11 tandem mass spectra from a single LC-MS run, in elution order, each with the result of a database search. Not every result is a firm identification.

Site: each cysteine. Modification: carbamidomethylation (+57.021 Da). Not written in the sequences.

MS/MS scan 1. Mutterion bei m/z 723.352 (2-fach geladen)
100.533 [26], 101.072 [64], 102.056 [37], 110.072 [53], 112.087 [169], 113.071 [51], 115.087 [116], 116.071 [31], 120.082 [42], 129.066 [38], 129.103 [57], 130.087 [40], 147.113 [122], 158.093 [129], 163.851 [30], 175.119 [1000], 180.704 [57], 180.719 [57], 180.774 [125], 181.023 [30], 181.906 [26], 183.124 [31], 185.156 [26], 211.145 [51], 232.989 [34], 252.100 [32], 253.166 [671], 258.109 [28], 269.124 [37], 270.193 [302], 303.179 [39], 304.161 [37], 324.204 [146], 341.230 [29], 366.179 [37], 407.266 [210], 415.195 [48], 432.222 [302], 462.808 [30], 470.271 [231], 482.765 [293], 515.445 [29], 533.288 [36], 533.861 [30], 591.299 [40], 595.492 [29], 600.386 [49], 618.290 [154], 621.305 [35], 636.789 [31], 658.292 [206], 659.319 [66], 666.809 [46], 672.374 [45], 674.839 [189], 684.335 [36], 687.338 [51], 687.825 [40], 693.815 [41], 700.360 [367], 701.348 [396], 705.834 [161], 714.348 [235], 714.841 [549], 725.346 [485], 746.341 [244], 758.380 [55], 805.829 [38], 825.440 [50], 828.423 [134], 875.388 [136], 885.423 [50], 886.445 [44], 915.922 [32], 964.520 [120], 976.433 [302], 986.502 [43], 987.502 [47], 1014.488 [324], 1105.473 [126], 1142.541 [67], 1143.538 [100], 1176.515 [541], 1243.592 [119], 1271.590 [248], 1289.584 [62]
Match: LRAETEQGEQQ[Deamidated]R
Probability: 80%
Runners-up: LRAETEQGEQ[Deamidated]QR (confidence 15%)
The doubt is over which residue is modified.
Identified fragments (best match): {"175.119": "y1+", "304.161": "y2+", "432.222": "y3+", "618.290": "y5+", "746.341": "y6+", "875.388": "y7+", "976.433": "y8+", "1105.473": "y9+", "1176.515": "y10+", "666.809": "y11++", "270.193": "b2+", "341.230": "b3+", "470.271": "b4+", "700.360": "b6+", "828.423": "b7+", "1014.488": "b9+", "1142.541": "b10+", "1271.590": "b11+", "158.093": "y1-NH3+", "415.195": "y3-NH3+", "658.292": "y11-NH3++", "253.166": "b2-NH3+", "324.204": "b3-NH3+", "1243.592": "a11+", "714.348": "prec-H2O++", "714.841": "prec-NH3++", "258.109": "EQ internal", "101.072": "Q immonium", "102.056": "E immonium", "112.087": "R-NH3 immonium"}

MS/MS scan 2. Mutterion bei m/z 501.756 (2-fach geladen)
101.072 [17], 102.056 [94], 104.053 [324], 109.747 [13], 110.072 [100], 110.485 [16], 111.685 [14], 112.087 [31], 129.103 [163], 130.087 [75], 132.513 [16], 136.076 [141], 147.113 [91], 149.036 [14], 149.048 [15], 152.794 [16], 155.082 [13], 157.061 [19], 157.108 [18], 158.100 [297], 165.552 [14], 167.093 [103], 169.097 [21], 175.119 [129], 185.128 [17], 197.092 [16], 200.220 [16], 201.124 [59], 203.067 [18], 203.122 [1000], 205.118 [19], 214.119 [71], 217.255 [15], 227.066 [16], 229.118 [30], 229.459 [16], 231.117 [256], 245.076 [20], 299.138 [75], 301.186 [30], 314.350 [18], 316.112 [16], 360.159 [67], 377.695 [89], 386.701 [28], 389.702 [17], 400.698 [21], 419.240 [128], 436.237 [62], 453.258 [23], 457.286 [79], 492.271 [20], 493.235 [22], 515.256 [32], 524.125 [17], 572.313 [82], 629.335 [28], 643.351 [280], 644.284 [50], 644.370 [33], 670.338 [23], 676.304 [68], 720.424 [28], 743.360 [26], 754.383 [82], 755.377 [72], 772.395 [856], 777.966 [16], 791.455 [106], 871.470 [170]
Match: MVEADRPGK
Probability: 99%
Identified fragments: {"147.113": "y1+", "301.186": "y3+", "457.286": "y4+", "572.313": "y5+", "643.351": "y6+", "772.395": "y7+", "386.701": "y7++", "871.470": "y8+", "436.237": "y8++", "231.117": "b2+", "360.159": "b3+", "129.103": "y1-H2O+", "130.087": "y1-NH3+", "754.383": "y7-H2O+", "755.377": "y7-NH3+", "377.695": "y7-H2O++", "203.122": "a2+", "155.082": "PG internal", "201.124": "VE-CO internal", "229.118": "VE internal", "316.112": "EAD internal", "102.056": "E immonium", "104.053": "M immonium", "112.087": "R-NH3 immonium"}

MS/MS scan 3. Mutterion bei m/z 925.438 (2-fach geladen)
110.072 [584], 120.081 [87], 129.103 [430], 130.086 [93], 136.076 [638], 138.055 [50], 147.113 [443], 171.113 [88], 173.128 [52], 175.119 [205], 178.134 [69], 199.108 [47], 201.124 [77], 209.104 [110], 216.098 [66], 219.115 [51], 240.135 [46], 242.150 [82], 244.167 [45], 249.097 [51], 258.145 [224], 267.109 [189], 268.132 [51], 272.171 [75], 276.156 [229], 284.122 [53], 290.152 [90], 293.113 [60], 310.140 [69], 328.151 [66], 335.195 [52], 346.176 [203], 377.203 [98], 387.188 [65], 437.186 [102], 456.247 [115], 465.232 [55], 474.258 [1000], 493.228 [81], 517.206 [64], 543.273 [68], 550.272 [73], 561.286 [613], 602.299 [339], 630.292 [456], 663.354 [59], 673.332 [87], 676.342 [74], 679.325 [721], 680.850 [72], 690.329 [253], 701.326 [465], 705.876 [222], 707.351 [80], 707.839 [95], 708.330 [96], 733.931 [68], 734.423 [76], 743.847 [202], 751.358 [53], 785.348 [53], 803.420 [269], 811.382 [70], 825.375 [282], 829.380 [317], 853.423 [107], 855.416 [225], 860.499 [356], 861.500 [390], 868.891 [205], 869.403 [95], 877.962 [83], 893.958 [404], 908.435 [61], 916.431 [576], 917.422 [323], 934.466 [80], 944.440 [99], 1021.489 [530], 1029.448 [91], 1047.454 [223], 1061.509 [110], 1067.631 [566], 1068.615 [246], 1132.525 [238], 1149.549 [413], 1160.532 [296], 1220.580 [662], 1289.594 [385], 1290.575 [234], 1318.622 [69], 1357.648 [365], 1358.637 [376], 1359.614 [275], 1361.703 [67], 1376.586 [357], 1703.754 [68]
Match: LSYEHAQSMIESPTEK
Probability: 99%
Identified fragments: {"147.113": "y1+", "276.156": "y2+", "377.203": "y3+", "474.258": "y4+", "561.286": "y5+", "690.329": "y6+", "803.420": "y7+", "934.466": "y8+", "1021.489": "y9+", "1149.549": "y10+", "1220.580": "y11+", "1357.648": "y12+", "679.325": "y12++", "743.847": "y13++", "825.375": "y14++", "868.891": "y15++", "201.124": "b2+", "493.228": "b4+", "630.292": "b5+", "701.326": "b6+", "829.380": "b7+", "916.431": "b8+", "1047.454": "b9+", "1160.532": "b10+", "1289.594": "b11+", "1703.754": "b15+", "129.103": "y1-H2O+", "130.086": "y1-NH3+", "258.145": "y2-H2O+", "456.247": "y4-H2O+", "543.273": "y5-H2O+", "917.422": "y8-NH3+", "1132.525": "y10-NH3+", "346.176": "b3-H2O+", "811.382": "b7-H2O+", "1029.448": "b9-H2O+", "1359.614": "b12-NH3+", "173.128": "a2+", "465.232": "a4+", "673.332": "a6+", "171.113": "PT-CO internal", "199.108": "PT internal", "209.104": "HA internal", "216.098": "QS internal", "249.097": "EH-H2O internal", "267.109": "EH internal", "293.113": "YE internal", "310.140": "PTE-H2O internal", "328.151": "PTE internal", "517.206": "SYEH internal", "110.072": "H immonium", "136.076": "Y immonium"}

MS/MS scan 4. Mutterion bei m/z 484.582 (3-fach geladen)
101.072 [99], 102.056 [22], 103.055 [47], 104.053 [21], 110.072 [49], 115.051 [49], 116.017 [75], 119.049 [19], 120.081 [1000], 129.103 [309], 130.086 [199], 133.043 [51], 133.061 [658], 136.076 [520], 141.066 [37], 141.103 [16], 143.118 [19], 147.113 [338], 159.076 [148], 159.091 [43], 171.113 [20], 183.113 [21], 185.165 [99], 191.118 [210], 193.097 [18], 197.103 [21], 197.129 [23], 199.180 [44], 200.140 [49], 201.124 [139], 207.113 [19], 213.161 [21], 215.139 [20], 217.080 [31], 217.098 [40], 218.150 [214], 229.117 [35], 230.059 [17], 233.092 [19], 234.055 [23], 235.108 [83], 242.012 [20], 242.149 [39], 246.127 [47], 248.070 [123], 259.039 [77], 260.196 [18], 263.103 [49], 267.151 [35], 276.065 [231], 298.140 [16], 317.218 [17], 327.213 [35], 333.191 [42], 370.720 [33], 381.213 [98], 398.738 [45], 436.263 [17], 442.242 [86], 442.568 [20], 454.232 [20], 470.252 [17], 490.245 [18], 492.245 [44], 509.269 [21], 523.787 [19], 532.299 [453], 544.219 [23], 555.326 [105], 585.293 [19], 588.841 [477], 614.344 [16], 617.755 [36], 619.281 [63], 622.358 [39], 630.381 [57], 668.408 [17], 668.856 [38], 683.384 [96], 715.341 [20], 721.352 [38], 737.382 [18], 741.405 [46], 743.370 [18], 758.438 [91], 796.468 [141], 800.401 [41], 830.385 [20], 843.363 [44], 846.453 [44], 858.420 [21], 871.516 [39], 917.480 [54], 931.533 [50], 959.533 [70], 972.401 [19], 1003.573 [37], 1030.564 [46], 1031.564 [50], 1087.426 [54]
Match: DCLGRLDLQYAK
Probability: 99%
Identified fragments: {"147.113": "y1+", "218.150": "y2+", "381.213": "y3+", "509.269": "y4+", "622.358": "y5+", "737.382": "y6+", "532.299": "y9++", "588.841": "y10++", "668.856": "y11++", "276.065": "b2+", "830.385": "b7+", "129.103": "y1-H2O+", "130.086": "y1-NH3+", "200.140": "y2-H2O+", "201.124": "y2-NH3+", "492.245": "y4-NH3+", "523.787": "y9-NH3++", "248.070": "a2+", "327.213": "LGR internal", "442.242": "GRLD internal", "101.072": "Q immonium", "133.043": "C(cam) immonium", "136.076": "Y immonium"}

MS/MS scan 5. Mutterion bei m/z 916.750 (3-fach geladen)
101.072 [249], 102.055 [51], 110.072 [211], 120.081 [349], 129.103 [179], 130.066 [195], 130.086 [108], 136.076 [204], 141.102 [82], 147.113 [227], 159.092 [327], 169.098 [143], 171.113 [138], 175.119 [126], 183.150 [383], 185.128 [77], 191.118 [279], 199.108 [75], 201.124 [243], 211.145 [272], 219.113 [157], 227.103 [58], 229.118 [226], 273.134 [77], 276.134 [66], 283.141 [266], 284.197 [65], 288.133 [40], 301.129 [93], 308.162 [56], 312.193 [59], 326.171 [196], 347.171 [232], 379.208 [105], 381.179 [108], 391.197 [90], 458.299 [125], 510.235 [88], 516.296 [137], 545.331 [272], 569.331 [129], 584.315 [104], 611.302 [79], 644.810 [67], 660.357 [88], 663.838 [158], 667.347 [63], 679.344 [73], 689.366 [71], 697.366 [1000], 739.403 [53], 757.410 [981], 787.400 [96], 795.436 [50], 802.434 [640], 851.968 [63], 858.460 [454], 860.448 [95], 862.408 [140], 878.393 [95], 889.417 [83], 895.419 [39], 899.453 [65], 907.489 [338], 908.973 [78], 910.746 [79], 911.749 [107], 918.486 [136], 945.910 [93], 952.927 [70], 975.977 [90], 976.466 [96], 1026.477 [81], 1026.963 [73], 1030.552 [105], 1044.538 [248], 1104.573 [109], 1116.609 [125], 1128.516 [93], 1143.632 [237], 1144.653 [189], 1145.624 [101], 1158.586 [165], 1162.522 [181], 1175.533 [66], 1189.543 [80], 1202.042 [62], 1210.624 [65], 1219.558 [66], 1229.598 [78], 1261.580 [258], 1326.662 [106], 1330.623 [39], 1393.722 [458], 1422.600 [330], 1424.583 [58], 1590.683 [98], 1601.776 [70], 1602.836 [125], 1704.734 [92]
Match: AFQYVETHGEVCPANWTPDSPTIK selected as M+1
Probability: 90%
Identified fragments: {"147.113": "y1+", "458.299": "y4+", "545.331": "y5+", "660.357": "y6+", "757.410": "y7+", "379.208": "y7++", "858.460": "y8+", "1044.538": "y9+", "1158.586": "y10+", "1326.662": "y12+", "663.838": "y12++", "219.113": "b2+", "347.171": "b3+", "510.235": "b4+", "976.466": "b8+", "1162.522": "b10+", "1261.580": "b11+", "129.103": "y1-H2O+", "130.086": "y1-NH3+", "739.403": "y7-H2O+", "191.118": "a2+", "910.746": "prec-NH3+++", "283.141": "PAN internal", "312.193": "PTI internal", "391.197": "QYV internal", "611.302": "PDSPTI internal", "101.072": "Q immonium", "102.055": "E immonium", "110.072": "H immonium", "120.081": "F immonium", "136.076": "Y immonium", "159.092": "W immonium"}

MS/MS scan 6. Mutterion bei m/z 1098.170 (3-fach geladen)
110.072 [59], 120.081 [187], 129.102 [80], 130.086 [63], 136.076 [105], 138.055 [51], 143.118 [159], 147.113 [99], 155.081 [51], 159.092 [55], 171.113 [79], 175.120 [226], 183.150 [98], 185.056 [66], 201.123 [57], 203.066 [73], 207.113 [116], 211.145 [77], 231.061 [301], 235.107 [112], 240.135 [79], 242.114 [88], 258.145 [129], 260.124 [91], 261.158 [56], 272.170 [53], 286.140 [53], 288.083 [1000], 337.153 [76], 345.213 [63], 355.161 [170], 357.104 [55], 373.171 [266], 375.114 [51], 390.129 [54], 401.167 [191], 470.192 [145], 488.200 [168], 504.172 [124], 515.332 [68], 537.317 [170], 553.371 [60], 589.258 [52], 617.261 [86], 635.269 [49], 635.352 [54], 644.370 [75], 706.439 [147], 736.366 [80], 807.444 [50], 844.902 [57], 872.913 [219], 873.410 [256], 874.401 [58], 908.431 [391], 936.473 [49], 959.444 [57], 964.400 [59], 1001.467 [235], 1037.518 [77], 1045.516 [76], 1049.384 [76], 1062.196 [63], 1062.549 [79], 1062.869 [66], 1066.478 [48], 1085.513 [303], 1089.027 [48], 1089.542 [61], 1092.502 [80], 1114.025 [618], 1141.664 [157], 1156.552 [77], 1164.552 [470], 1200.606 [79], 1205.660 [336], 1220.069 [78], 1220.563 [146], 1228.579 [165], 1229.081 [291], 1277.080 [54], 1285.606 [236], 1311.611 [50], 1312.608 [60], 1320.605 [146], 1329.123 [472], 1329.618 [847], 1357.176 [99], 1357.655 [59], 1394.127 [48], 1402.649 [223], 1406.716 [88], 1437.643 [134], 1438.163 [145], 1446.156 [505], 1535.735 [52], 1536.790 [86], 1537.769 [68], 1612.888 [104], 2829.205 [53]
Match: DDGISFSNQTGPAWAGSERDYTYEELLNR selected as M+1
Probability: 90%
Identified fragments: {"175.120": "y1+", "515.332": "y4+", "644.370": "y5+", "936.473": "y7+", "1037.518": "y8+", "736.366": "y11++", "872.913": "y14++", "908.431": "y15++", "1001.467": "y16++", "1085.513": "y18++", "1114.025": "y19++", "1164.552": "y20++", "1228.579": "y21++", "1285.606": "y22++", "1329.123": "y23++", "1402.649": "y24++", "1446.156": "y25++", "231.061": "b2+", "288.083": "b3+", "401.167": "b4+", "488.200": "b5+", "635.269": "b6+", "964.400": "b9+", "1220.069": "y21-NH3++", "1277.080": "y22-NH3++", "1320.605": "y23-NH3++", "1394.127": "y24-NH3++", "1437.643": "y25-NH3++", "470.192": "b5-H2O+", "617.261": "b6-H2O+", "203.066": "a2+", "373.171": "a4+", "143.118": "GI-CO internal", "155.081": "GP internal", "171.113": "GI internal", "201.123": "IS internal", "207.113": "SF-CO internal", "235.107": "SF internal", "240.135": "GIS-H2O internal", "258.145": "GIS internal", "286.140": "DGI internal", "120.081": "F immonium", "136.076": "Y immonium", "159.092": "W immonium", "873.410": "y14++ isotope", "1220.563": "y21-NH3++ isotope", "1229.081": "y21++ isotope", "1329.618": "y23++ isotope"}

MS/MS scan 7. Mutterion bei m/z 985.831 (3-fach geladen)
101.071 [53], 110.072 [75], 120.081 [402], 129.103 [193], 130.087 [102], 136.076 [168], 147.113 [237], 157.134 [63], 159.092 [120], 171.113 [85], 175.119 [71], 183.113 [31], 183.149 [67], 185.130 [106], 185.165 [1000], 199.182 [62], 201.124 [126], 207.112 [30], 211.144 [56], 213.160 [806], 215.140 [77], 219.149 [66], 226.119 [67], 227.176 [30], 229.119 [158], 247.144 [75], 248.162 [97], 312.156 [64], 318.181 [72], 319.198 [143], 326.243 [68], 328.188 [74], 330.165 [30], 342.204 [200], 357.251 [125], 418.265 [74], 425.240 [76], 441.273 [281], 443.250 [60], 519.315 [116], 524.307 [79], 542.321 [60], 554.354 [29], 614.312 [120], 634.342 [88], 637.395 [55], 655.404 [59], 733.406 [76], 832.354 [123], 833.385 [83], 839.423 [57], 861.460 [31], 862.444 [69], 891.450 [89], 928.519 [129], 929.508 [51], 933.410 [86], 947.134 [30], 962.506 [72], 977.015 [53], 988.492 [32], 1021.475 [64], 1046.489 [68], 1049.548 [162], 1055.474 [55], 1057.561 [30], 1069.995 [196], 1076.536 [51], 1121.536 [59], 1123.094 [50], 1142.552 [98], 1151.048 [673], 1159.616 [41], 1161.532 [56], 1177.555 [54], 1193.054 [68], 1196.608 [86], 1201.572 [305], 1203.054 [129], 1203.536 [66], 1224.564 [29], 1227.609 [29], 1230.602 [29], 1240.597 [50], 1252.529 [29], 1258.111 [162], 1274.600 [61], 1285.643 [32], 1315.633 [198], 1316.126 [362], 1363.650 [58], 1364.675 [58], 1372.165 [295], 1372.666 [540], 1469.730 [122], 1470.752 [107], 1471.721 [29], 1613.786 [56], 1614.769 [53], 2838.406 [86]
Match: VILDLTPNYRGEN[Deamidated]SWFSTQVDTVATK
Probability: 75%
Runners-up: VILDLTPN[Deamidated]YRGENSWFSTQVDTVATK (confidence 20%)
The doubt is over which residue is modified.
Identified fragments (best match): {"147.113": "y1+", "248.162": "y2+", "319.198": "y3+", "418.265": "y4+", "519.315": "y5+", "634.342": "y6+", "733.406": "y7+", "861.460": "y8+", "962.506": "y9+", "1049.548": "y10+", "1196.608": "y11+", "1469.730": "y13+", "1151.048": "y20++", "1201.572": "y21++", "1258.111": "y22++", "1315.633": "y23++", "1372.165": "y24++", "213.160": "b2+", "326.243": "b3+", "441.273": "b4+", "554.354": "b5+", "655.404": "b6+", "129.103": "y1-H2O+", "130.087": "y1-NH3+", "201.124": "y4-NH3++", "1364.675": "y12-H2O+", "1193.054": "y21-NH3++", "1363.650": "y24-NH3++", "2838.406": "y25-H2O+", "637.395": "b6-H2O+", "988.492": "b17-H2O++", "185.165": "a2+", "171.113": "VA internal", "199.182": "IL-CO internal", "215.140": "LT internal", "227.176": "IL internal", "229.119": "LD internal", "312.156": "DLT-H2O internal", "330.165": "DLT internal", "342.204": "ILD internal", "443.250": "LDLT internal", "101.071": "Q immonium", "120.081": "F immonium", "136.076": "Y immonium", "159.092": "W immonium", "1316.126": "y23++ isotope", "1372.666": "y24++ isotope"}

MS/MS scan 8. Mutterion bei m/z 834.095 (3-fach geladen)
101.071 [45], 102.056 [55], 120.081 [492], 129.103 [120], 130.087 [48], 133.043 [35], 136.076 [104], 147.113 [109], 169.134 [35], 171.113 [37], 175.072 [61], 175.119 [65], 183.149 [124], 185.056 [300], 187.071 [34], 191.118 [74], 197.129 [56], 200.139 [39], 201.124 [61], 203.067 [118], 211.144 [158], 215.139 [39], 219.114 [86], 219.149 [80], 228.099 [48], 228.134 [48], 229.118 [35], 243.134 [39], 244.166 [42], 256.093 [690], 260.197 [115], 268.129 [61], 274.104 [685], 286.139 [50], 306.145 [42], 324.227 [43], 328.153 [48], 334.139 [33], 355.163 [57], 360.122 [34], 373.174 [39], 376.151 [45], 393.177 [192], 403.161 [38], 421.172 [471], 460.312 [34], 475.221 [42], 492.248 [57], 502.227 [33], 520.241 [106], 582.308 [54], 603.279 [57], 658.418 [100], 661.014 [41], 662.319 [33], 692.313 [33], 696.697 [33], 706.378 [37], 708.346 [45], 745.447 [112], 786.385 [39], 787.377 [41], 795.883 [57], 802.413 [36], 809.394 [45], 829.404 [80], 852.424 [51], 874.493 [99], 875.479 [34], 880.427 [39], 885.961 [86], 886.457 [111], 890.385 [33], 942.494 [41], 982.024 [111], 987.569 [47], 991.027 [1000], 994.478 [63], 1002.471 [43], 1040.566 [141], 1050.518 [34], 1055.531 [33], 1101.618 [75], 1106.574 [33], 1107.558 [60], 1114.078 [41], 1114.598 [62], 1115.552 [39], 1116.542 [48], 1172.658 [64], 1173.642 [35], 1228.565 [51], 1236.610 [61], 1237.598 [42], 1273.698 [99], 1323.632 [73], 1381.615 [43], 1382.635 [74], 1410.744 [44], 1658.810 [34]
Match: DSAFVPLLSCHTANIESPTSILK
Probability: 99%
Identified fragments: {"147.113": "y1+", "260.197": "y2+", "460.312": "y4+", "658.418": "y6+", "745.447": "y7+", "874.493": "y8+", "987.569": "y9+", "1101.618": "y10+", "1172.658": "y11+", "1273.698": "y12+", "1410.744": "y13+", "829.404": "y15++", "885.961": "y16++", "942.494": "y17++", "991.027": "y18++", "1040.566": "y19++", "1114.078": "y20++", "203.067": "b2+", "274.104": "b3+", "421.172": "b4+", "520.241": "b5+", "129.103": "y1-H2O+", "130.087": "y1-NH3+", "982.024": "y18-H2O++", "185.056": "b2-H2O+", "256.093": "b3-H2O+", "403.161": "b4-H2O+", "502.227": "b5-H2O+", "175.072": "a2+", "393.177": "a4+", "492.248": "a5+", "169.134": "VP-CO internal", "183.149": "PL-CO internal", "191.118": "AF-CO internal", "197.129": "VP internal", "200.139": "NI-CO internal", "201.124": "LS internal", "211.144": "PL internal", "215.139": "IE-CO internal", "219.114": "AF internal", "228.134": "NI internal", "243.134": "IE internal", "268.129": "SPT-H2O internal", "286.139": "SPT internal", "306.145": "SAF internal", "324.227": "PLL internal", "373.174": "SPTS internal", "708.346": "PLLSCH internal", "102.056": "E immonium", "120.081": "F immonium", "133.043": "C(cam) immonium", "886.457": "y16++ isotope"}

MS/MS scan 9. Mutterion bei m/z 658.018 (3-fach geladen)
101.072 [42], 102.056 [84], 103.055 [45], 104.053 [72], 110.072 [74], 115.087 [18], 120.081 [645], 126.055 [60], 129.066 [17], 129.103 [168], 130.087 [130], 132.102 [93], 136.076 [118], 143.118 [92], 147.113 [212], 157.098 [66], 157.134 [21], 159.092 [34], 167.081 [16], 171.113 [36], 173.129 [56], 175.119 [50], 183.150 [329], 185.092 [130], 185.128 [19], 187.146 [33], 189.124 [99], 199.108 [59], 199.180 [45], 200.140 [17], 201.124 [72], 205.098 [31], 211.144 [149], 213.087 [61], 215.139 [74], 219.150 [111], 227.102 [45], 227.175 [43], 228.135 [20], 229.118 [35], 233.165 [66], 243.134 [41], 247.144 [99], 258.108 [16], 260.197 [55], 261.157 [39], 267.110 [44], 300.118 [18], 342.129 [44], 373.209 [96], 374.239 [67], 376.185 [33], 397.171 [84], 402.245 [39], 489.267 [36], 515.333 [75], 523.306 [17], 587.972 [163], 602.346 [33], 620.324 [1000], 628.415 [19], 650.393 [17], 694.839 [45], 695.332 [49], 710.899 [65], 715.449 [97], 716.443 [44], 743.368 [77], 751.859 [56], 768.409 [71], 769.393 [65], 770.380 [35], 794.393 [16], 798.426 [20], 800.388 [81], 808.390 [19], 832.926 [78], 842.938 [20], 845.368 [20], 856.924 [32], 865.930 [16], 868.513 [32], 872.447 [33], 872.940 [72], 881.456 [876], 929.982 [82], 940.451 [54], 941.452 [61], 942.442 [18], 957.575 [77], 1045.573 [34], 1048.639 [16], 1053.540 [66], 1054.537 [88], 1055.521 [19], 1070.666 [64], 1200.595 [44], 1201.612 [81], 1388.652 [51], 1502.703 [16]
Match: LPPQ[Deamidated]DFLDRLSSLDNLK
Probability: 99%
Identified fragments: {"147.113": "y1+", "260.197": "y2+", "374.239": "y3+", "489.267": "y4+", "602.346": "y5+", "523.306": "y9++", "710.899": "y12++", "768.409": "y13++", "832.926": "y14++", "881.456": "y15++", "587.972": "y15+++", "929.982": "y16++", "620.324": "y16+++", "211.144": "b2+", "856.924": "b15++", "129.103": "y1-H2O+", "130.087": "y1-NH3+", "872.447": "y15-H2O++", "872.940": "y15-NH3++", "183.150": "a2+", "342.129": "PQ[Deamidated]D internal", "376.185": "DFL internal", "120.081": "F immonium"}

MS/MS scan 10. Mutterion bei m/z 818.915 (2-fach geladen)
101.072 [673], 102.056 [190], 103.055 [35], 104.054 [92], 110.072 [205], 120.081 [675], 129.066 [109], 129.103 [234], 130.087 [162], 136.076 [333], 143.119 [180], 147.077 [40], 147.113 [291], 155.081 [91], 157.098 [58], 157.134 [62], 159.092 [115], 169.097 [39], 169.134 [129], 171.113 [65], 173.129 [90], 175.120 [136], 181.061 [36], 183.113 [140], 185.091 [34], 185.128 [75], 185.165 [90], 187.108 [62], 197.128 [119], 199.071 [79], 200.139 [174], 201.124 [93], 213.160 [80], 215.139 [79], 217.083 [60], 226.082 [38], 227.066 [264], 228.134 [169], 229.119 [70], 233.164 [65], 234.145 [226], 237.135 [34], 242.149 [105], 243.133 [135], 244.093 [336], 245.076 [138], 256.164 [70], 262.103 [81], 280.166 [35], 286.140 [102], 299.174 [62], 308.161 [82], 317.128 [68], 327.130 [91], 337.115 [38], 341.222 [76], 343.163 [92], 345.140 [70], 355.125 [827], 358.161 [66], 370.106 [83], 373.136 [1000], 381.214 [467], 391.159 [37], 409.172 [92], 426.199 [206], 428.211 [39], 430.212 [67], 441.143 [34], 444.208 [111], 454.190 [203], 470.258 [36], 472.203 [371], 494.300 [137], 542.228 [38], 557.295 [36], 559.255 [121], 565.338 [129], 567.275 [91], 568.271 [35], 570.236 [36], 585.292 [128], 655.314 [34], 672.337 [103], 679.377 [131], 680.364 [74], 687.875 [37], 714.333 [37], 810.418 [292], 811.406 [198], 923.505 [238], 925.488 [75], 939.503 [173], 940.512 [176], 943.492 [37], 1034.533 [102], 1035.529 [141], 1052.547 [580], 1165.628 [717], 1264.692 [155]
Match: EDQVIQ[Deamidated]LMNAIFSK
Probability: 99%
Identified fragments: {"147.113": "y1+", "234.145": "y2+", "381.214": "y3+", "494.300": "y4+", "565.338": "y5+", "679.377": "y6+", "810.418": "y7+", "923.505": "y8+", "1052.547": "y9+", "1165.628": "y10+", "1264.692": "y11+", "245.076": "b2+", "373.136": "b3+", "472.203": "b4+", "585.292": "b5+", "714.333": "b6+", "129.103": "y1-H2O+", "130.087": "y1-NH3+", "1034.533": "y9-H2O+", "1035.529": "y9-NH3+", "687.875": "y12-H2O++", "227.066": "b2-H2O+", "355.125": "b3-H2O+", "454.190": "b4-H2O+", "567.275": "b5-H2O+", "102.056": "a1+", "217.083": "a2+", "345.140": "a3+", "444.208": "a4+", "557.295": "a5+", "157.134": "AI-CO internal", "185.128": "AI internal", "185.165": "VI-CO internal", "200.139": "QV-CO internal", "213.160": "VI internal", "215.139": "IQ[Deamidated]-CO internal", "228.134": "QV internal", "243.133": "IQ[Deamidated] internal", "244.093": "DQ internal", "299.174": "NAI internal", "317.128": "MNA internal", "343.163": "DQV internal", "430.212": "LMNA internal", "470.258": "QVIQ[Deamidated] internal", "101.072": "Q immonium", "104.054": "M immonium", "120.081": "F immonium"}

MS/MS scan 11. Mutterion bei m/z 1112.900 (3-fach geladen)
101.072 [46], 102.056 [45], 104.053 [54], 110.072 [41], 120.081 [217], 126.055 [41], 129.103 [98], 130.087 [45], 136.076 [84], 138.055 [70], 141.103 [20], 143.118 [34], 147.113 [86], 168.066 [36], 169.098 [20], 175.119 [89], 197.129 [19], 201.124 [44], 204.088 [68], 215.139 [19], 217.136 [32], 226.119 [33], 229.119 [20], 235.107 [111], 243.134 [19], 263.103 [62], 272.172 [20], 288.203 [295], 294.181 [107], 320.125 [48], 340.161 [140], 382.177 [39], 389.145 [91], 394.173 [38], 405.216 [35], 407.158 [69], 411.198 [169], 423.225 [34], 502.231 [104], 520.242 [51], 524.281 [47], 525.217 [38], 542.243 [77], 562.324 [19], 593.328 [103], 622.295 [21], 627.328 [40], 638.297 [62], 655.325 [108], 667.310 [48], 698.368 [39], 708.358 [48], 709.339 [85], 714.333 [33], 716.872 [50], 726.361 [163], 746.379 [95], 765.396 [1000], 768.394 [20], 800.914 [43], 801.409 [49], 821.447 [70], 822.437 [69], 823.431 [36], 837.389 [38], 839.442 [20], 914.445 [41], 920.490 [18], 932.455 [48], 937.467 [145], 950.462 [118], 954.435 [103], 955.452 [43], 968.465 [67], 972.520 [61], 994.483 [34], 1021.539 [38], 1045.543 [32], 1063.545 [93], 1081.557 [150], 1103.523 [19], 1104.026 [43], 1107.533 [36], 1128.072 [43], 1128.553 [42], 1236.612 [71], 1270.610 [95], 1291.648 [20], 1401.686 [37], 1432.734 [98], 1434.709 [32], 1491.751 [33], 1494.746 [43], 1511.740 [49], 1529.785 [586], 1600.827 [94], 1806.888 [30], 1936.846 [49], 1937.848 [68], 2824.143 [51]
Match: DFGSIFSTLLPGANAMLAPPEGQTVLDGLEFK selected as M+1
Probability: 90%
Identified fragments: {"147.113": "y1+", "294.181": "y2+", "423.225": "y3+", "593.328": "y5+", "708.358": "y6+", "821.447": "y7+", "1432.734": "y13+", "716.872": "y13++", "1529.785": "y14+", "765.396": "y14++", "1600.827": "y15+", "800.914": "y15++", "1128.072": "y22++", "263.103": "b2+", "320.125": "b3+", "407.158": "b4+", "520.242": "b5+", "667.310": "b6+", "968.465": "b9+", "1081.557": "b10+", "1491.751": "b15+", "129.103": "y1-H2O+", "130.087": "y1-NH3+", "405.216": "y3-H2O+", "389.145": "b4-H2O+", "502.231": "b5-H2O+", "950.462": "b9-H2O+", "1063.545": "b10-H2O+", "235.107": "a2+", "141.103": "AP-CO internal", "169.098": "AP internal", "197.129": "TL-H2O internal", "201.124": "SI internal", "215.139": "TL internal", "226.119": "PGA internal", "229.119": "LD internal", "243.134": "LE internal", "340.161": "PGAN internal", "411.198": "PGANA internal", "542.243": "PGANAM internal", "101.072": "Q immonium", "102.056": "E immonium", "104.053": "M immonium", "120.081": "F immonium", "801.409": "y15++ isotope"}

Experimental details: Sample: Homo sapiens. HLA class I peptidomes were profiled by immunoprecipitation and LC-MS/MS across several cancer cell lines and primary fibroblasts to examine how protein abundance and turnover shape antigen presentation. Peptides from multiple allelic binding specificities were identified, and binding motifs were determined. The sample: material: cells; extract: HLA class I bound peptides (immunoprecipitation); fraction: SCX fraction 2. Fragmentation type: HCD.